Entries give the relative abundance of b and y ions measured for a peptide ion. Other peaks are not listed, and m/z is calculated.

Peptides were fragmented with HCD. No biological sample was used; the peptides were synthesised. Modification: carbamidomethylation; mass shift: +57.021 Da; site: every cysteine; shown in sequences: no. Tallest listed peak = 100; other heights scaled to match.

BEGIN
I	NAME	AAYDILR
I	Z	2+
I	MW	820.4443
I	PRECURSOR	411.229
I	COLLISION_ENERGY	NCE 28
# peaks
143.081,24 <b2>
175.119,8 <y1>
288.203,8 <y2>
306.145,1 <b3>
340.192,11 <y5^2+>
375.711,1 <y6^2+>
401.287,35 <y3>
421.172,2 <b4>
516.314,65 <y4>
534.256,1 <b5>
679.377,100 <y5>
750.414,19 <y6>
END

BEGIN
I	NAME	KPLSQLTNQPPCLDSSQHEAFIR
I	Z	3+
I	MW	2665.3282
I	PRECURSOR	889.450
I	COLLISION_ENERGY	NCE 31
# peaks
175.119,20 <y1>
226.155,8 <b2>
288.203,6 <y2>
339.239,8 <b3>
386.709,6 <y6^2+>
435.271,9 <y3>
441.756,6 <b8^2+>
494.254,4 <y8^2+>
505.785,8 <b9^2+>
506.309,18 <y4>
537.770,9 <y9^2+>
554.330,14 <b5>
595.283,5 <y10^2+>
635.351,22 <y5>
667.414,15 <b6>
731.841,8 <y12^2+>
768.461,10 <b7>
772.410,26 <y6>
780.367,28 <y13^2+>
828.894,100 <y14^2+>
882.504,21 <b8>
900.469,11 <y7>
987.501,12 <y8>
1000.468,3 <y17^2+>
1010.563,43 <b9>
1074.533,28 <y9>
1189.560,31 <y10>
1302.644,16 <y11>
1364.699,3 <b12>
1462.674,11 <y12>
1559.727,27 <y13>
1656.780,13 <y14>
END

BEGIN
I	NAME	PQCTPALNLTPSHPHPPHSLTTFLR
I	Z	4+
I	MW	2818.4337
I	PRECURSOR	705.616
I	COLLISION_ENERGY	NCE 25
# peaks
175.119,4 <y1>
226.119,17 <b2>
386.149,6 <b3>
487.197,11 <b4>
487.775,1 <y8^2+>
513.944,3 <y13^3+>
536.301,1 <y9^2+>
536.319,1 <y4>
575.306,33 <y15^3+>
584.827,26 <y10^2+>
608.988,11 <y16^3+>
646.683,3 <y17^3+>
655.287,20 <b6>
661.660,2 <b18^3+>
684.697,7 <y18^3+>
709.348,4 <b13^2+>
722.392,2 <y19^3+>
728.365,2 <b20^3+>
768.371,12 <b7>
770.413,6 <y13^2+>
778.422,13 <y21^3+>
812.104,6 <y22^3+>
813.929,3 <y14^2+>
826.404,7 <b15^2+>
837.483,3 <y7>
862.455,100 <y15^2+>
865.448,10 <y23^3+>
882.414,21 <b8>
912.979,23 <y16^2+>
969.521,7 <y17^2+>
995.498,3 <b9>
1026.542,7 <y18^2+>
1083.084,2 <y19^2+>
1096.546,2 <b10>
1167.129,2 <y21^2+>
1168.647,8 <y10>
1402.759,2 <y12>
END

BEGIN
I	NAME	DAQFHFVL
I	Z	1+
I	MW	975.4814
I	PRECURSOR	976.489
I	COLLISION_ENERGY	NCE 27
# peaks
315.130,12 <b3>
462.198,10 <b4>
515.298,25 <y4>
599.257,68 <b5>
662.366,7 <y5>
746.326,100 <b6>
790.425,3 <y6>
845.394,68 <b7>
861.462,5 <y7>
END

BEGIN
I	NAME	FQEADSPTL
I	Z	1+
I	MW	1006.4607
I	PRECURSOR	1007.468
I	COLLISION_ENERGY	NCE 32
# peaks
132.102,1 <y1>
233.150,21 <y2>
276.134,92 <b2>
330.202,100 <y3>
405.177,56 <b3>
417.234,29 <y4>
476.214,19 <b4>
591.241,11 <b5>
603.298,2 <y6>
678.273,17 <b6>
732.341,4 <y7>
775.326,2 <b7>
876.373,2 <b8>
END

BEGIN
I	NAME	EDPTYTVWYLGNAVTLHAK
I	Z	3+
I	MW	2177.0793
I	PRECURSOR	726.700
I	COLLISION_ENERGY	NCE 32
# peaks
147.113,16 <y1>
218.150,9 <y2>
245.077,25 <b2>
342.130,6 <b3>
355.209,32 <y3>
427.248,5 <y8^2+>
455.759,5 <y9^2+>
468.293,11 <y4>
512.301,8 <y10^2+>
569.341,53 <y5>
668.409,33 <y6>
686.872,9 <y12^2+>
736.406,9 <y13^2+>
739.446,24 <y7>
786.930,6 <y14^2+>
853.489,19 <y8>
910.510,100 <y9>
967.512,5 <y17^2+>
992.436,7 <b8>
1023.595,42 <y10>
1186.658,26 <y11>
1372.737,15 <y12>
1471.806,6 <y13>
END

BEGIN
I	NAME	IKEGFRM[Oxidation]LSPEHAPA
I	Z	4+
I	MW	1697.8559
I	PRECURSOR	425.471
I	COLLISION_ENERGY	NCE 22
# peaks
187.108,15 <y2>
242.186,5 <b2>
258.145,3 <y3>
293.490,12 <b7^3+>
311.153,39 <y6^2+>
331.185,8 <b8^3+>
360.195,79 <b9^3+>
395.204,6 <y4>
439.731,25 <b7^2+>
481.247,46 <b12^3+>
496.273,71 <b8^2+>
504.926,65 <b13^3+>
524.246,6 <y5>
537.277,14 <b14^3+>
539.789,21 <b9^2+>
621.299,100 <y6>
652.837,9 <b11^2+>
721.366,10 <b12^2+>
756.885,5 <b13^2+>
878.455,3 <b7>
END